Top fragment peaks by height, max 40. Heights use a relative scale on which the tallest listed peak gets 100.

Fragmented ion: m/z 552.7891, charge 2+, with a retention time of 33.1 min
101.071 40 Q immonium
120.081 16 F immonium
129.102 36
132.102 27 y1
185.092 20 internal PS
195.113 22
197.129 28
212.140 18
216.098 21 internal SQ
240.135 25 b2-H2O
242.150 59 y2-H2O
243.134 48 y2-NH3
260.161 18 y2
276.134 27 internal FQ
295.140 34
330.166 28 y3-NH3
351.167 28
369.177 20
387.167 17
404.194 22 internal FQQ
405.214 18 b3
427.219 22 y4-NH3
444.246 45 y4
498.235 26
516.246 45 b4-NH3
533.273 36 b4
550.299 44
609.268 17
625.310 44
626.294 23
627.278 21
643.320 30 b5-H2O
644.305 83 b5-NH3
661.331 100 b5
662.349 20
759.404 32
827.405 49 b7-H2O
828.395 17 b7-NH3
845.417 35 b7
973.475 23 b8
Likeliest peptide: KEFQQPSQI
Confidence: 99%
PTMs: none
Elemental formula: C49H77N13O16
Precursor error: +2.3 ppm
Backbone bonds with an ion: 5 of 8
Protein: Centrosomal protein of 170 kDa (CEP170, Q5SW79)
Protein's organism: Homo sapiens
Order taken from the database: K1-F3, P6-S7

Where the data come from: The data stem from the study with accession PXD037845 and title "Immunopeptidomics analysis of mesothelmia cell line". Sample species: Homo sapiens. Peptides analyzed as is, no protease digest. Spectra from Orbitrap Fusion.